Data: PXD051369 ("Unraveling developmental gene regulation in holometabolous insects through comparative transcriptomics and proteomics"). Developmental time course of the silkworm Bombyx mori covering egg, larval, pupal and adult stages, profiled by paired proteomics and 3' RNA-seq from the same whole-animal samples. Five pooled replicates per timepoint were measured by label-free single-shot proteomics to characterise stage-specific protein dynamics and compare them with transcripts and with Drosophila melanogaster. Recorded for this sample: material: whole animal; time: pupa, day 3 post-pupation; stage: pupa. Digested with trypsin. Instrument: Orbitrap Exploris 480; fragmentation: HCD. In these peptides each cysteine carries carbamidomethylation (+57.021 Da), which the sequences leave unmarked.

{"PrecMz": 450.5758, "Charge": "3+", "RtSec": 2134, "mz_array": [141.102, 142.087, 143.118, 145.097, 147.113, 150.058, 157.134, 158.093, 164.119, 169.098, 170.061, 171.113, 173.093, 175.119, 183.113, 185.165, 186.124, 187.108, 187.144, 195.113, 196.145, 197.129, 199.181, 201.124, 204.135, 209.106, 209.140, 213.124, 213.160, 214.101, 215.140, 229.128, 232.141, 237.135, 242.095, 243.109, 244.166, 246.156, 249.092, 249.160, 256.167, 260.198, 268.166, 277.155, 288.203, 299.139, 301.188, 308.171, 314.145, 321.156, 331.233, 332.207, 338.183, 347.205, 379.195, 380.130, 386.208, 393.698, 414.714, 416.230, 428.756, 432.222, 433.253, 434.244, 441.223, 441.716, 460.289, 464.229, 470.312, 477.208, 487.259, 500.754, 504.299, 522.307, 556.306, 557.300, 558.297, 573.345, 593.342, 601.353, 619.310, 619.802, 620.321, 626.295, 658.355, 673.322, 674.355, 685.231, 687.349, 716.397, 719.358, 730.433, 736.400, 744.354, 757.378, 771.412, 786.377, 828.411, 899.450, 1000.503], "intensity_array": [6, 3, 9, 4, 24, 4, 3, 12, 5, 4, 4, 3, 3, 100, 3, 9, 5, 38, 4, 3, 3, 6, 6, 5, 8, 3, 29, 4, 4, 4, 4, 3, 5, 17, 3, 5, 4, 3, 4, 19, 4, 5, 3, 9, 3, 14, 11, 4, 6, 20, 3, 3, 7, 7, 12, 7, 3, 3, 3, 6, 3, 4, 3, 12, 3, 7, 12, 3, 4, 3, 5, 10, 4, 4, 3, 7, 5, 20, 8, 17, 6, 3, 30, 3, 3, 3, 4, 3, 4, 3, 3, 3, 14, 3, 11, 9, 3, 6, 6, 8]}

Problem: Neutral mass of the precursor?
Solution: That works out to 1348.706 Da: (m/z − 1.00728) × 3.

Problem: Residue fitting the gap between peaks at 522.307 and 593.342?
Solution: The residue matching the gap of 71.035 is alanine (A), residue mass 71.037.

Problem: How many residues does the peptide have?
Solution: Number of residues: 12.

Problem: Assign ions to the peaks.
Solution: {"y(1)-NH3": 158.093, "y(1)": 175.119, "a(2)": 209.140, "y(2)-NH3": 229.128, "b(2)": 237.135, "y(2)": 246.156, "b(3)-H2O": 332.207, "y(3)": 347.205, "y(6) 2+": 379.195, "y(7) 2+": 414.714, "b(4)-H2O": 433.253, "y(8)-H2O 2+": 441.223, "y(8)-NH3 2+": 441.716, "y(4)": 460.289, "y(9) 2+": 500.754, "b(5)-H2O": 504.299, "b(5)": 522.307, "y(10) 2+": 557.300, "b(6)": 593.342, "y(5)": 620.321, "y(6)": 757.378, "y(7)": 828.411, "y(8)": 899.450, "y(9)": 1000.503}

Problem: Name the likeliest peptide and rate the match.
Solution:
- HVITAAHCLTAR | 0.99

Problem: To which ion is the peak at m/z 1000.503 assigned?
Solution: The ion at m/z 1000.503 is y(9), corresponding to the last 9 residues (TAAHCLTAR), charge 1+.

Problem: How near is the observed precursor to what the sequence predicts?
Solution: The theoretical m/z is 450.5751, which gives an error of +1.6 ppm.

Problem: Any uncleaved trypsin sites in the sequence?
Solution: No, none.